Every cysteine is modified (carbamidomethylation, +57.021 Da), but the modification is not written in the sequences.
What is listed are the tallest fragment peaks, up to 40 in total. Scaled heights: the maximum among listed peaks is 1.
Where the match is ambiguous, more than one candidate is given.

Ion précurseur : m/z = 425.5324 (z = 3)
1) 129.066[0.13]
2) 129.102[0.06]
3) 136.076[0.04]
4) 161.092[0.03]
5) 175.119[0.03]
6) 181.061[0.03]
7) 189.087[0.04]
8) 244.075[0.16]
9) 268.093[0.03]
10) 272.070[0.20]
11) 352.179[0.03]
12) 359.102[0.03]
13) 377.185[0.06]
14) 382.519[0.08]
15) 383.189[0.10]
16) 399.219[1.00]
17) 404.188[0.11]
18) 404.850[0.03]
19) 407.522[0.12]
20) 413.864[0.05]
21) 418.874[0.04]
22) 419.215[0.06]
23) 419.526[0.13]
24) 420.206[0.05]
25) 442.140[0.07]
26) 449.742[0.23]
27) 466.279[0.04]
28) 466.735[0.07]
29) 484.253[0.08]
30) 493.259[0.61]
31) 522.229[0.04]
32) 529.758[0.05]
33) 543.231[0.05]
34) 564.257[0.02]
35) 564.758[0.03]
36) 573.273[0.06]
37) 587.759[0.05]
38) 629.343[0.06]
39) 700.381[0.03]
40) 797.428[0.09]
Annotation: 175.119 -> y1 +R, 466.279 -> y3 +YK, 629.343 -> y4 +Y, 700.381 -> y5 +A, 797.428 -> y6 +P, 399.219 -> y6++, 449.742 -> y7++ +T, 493.259 -> y8++ +S, 573.273 -> y9++ +C, 382.519 -> y9+++, 484.253 -> y8-H2O++, 564.758 -> y9-NH3++, 272.070 -> b2-H2O, 359.102 -> b3-H2O, 419.526 -> precursor-H2O+++, 161.092 -> int. ST-CO, 189.087 -> int. ST, 136.076 -> imm Y
Assignment: ECSTPAYYKR
ID confidence: 99%
Alternatives: -
Modified residues: only the fixed ones
Formula: C55H83N15O18S
Calculated monoisotopic mass: 1273.5761 Da
Error: -0.6 ppm
Share of listed intensity explained: 67%
Bond coverage: 8 of 9
Order taken from the database: Y8-K9

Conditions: The experiment used HCD for fragmentation. No biological sample was used; the peptides were synthesised.